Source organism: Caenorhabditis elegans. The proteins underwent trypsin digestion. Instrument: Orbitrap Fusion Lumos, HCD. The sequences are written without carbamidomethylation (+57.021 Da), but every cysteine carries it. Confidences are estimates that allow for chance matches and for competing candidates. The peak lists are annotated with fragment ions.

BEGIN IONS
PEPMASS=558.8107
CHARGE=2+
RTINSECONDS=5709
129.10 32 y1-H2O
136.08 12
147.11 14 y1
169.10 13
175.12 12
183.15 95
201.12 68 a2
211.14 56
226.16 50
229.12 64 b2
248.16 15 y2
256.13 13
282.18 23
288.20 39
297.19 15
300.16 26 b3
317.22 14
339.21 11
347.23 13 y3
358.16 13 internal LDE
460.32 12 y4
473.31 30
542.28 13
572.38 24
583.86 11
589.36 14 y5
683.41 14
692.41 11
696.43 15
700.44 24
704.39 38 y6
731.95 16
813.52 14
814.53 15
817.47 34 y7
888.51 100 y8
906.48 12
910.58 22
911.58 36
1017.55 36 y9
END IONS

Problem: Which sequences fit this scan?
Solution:
1. VEALDELVTK (confidence 99%)